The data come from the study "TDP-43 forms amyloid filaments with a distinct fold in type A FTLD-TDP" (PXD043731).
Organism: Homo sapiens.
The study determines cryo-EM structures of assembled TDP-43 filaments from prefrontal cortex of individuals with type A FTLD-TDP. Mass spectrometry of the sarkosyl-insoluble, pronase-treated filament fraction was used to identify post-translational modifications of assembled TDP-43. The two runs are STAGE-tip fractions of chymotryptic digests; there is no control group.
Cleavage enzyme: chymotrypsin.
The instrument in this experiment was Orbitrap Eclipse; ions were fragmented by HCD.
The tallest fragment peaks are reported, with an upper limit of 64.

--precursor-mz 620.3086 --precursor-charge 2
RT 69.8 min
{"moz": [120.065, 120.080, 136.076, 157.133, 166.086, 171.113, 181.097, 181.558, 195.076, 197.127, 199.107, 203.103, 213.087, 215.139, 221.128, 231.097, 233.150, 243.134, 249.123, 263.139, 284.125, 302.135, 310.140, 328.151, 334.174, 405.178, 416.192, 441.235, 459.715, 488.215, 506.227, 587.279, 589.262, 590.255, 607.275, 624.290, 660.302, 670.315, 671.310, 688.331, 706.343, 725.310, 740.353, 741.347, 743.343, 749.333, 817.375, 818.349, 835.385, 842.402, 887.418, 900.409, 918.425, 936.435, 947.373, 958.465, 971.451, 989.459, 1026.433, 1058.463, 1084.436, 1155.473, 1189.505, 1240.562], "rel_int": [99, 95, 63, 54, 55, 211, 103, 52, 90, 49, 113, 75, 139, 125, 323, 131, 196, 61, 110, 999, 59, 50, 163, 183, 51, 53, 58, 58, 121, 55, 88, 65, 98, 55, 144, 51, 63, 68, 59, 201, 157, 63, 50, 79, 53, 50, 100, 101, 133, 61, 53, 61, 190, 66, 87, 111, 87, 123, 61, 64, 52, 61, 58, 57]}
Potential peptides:
  TFEQTVETAIT	0.99
Mods: none
Chemical formula: C54H86N12O21
Matched intensity: 38%
Backbone bonds with an ion: 8 of 10
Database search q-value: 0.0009
Stretches of unproven order: T1-F2, E3-Q4
Identified fragments:
120.065,y1+
120.080,imm. F
215.139,y2-H2O+
221.128,a2+
233.150,y2+
249.123,b2+
284.125,int. ETA-H2O
302.135,int. ETA
405.178,int. FEQ
488.215,b4-H2O+
506.227,b4+
589.262,b5-H2O+
590.255,b5-NH3+
607.275,b5+
688.331,b6-H2O+
706.343,b6+
817.375,b7-H2O+
818.349,b7-NH3+
835.385,b7+
918.425,b8-H2O+
936.435,b8+
989.459,b9-H2O+